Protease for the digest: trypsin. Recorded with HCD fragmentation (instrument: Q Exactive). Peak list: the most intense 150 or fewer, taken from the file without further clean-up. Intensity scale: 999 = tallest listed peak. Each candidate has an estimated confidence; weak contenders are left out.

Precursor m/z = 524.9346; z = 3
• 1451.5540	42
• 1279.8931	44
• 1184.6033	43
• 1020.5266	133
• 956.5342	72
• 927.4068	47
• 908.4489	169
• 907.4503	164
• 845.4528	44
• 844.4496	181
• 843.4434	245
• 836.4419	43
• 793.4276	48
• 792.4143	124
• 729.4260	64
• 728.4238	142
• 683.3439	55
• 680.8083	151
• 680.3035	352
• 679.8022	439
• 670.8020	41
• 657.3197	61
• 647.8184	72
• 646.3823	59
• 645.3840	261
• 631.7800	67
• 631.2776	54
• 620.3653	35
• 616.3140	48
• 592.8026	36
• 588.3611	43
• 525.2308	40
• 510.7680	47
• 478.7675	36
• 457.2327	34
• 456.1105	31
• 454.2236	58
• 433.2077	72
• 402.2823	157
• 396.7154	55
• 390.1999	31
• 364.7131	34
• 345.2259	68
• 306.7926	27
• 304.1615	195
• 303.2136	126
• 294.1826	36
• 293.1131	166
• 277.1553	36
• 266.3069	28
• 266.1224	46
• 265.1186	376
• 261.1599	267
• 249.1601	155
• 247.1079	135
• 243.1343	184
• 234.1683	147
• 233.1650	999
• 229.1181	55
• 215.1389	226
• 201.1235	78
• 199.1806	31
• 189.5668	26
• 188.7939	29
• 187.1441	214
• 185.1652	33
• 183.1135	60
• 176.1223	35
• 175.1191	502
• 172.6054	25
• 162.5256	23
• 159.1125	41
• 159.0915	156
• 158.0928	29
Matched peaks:
158.09 → y1-NH3+
159.09 → imm. W
175.12 → y1+
176.12 → y1+ M+1
201.12 → int. LD-CO
215.14 → int. LE-CO
229.12 → int. LD
233.17 → a2+
234.17 → a2+ M+1
243.13 → int. LE
249.16 → int. YL-CO
261.16 → b2+
265.12 → int. EY-CO
266.12 → int. EY-CO M+1
277.16 → int. YL
293.11 → int. EY
303.21 → y2+
364.71 → y6-CH4SO++
390.20 → b3+
396.72 → y6++
402.28 → y3+
454.22 → y7++
478.77 → y8-CH4SO++
510.77 → y8++
588.36 → y4+
645.38 → y5+
646.38 → y5+ M+1
647.82 → y10-H2O++
728.42 → y6-CH4SO+
729.43 → y6-CH4SO+ M+1
792.41 → y6+
843.44 → y7-CH4SO+
844.45 → y7-CH4SO+ M+1
845.45 → y7-CH4SO+ M+2
907.45 → y7+
908.45 → y7+ M+1
956.53 → y8-CH4SO+
1020.53 → y8+
Candidate: FLEYLDM[+15.9949]GWVKR, probability 0.99
Modifications: oxidation on M7
Chemical formula: C74H109N17O19S
Monoisotopic mass: 1571.7806 Da
Precursor error: +0.8 ppm
Intensity explained: 68%
Backbone bonds with an ion: 10 of 11
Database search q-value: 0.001